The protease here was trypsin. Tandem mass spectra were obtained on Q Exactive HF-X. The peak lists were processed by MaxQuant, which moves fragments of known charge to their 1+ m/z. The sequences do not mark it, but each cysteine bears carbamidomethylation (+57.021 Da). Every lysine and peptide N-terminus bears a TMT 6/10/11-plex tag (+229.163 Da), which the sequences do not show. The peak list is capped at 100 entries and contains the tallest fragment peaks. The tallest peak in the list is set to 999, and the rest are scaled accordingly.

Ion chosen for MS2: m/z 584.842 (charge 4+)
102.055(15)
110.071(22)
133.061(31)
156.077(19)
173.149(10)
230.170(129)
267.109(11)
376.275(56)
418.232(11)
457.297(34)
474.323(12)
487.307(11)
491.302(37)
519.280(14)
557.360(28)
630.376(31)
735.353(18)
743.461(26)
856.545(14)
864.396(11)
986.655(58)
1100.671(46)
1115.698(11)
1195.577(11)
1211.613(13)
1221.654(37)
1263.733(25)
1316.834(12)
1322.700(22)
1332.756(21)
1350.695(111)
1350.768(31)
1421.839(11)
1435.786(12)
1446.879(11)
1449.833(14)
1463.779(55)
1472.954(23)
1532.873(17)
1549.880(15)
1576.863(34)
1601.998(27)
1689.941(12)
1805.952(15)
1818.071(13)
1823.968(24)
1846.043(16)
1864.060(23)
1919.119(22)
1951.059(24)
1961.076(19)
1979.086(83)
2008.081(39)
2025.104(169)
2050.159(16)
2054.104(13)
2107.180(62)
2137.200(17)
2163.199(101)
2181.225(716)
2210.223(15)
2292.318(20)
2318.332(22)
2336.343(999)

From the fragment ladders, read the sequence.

The 4+ precursor ion, m/z 584.842, has neutral mass 2335.339 Da.

y series, read from the C-terminus, starting from water plus a proton (19.018):
y1 376.275: +357.257 = K(+229.16)
y2 491.302: +115.027 = D
y(n) 986.655: +495.353 = an unassigned stretch
y(n) 1115.698: +129.043 = E
y(n) 1472.954: +357.256 = K(+229.16)
y(n) 1601.998: +129.044 = E
y(n) 1818.071: +216.073 = tentatively D + T, or E + S, order unknown
y(n) 1919.119: +101.048 = T
y(n) 2050.159: +131.040 = M
Interval from the last y ion to the full peptide (MH+): 286.19 = G with the terminal +229.16

Start at 1.007 (a proton) and follow the b series from the N-terminus:
b2 418.232: +417.225 = tentatively G + M, or S + T, after taking off the terminal +229.16, order unknown
b3 519.280: +101.048 = T
b5 735.353: +216.073 = tentatively D + T, or E + S, order unknown
b6 864.396: +129.043 = E
b7 1221.654: +357.258 = K(+229.16)
b8 1350.695: +129.041 = E
b9 1463.779: +113.084 = L/I
b10 1576.863: +113.084 = L/I
b11 1689.941: +113.078 = L/I
b12 1846.043: +156.102 = R
b13 1961.076: +115.033 = D
Taking water and the last b ion from MH+ leaves 357.26 = K(+229.16)

Sequence with mass gaps: GMT{216.073}EKELLLRDK. L stands for leucine or isoleucine, which have the same mass.

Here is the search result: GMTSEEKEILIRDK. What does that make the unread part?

216.073: SE, 216.075 by calculation
The peptide's calculated mass is 2335.339 Da.

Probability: 99%
Explained peaks:
2336.34  precursor
230.17  cleaved tag
1350.70  b8
986.66  y6
376.28  y1
1463.78  b9
1221.65  b7
491.30  y2
1576.86  b10
630.38  y3-NH3
1602.00  y9
743.46  y4-NH3
1472.95  y8
1322.70  a8
1919.12  y12
1961.08  b13
735.35  b5
2050.16  y13
1846.04  b12
102.06  immonium E
856.55  y5-NH3
519.28  b3
1818.07  y11
1435.79  a9
1689.94  b11
864.40  b6
1115.70  y7
418.23  b2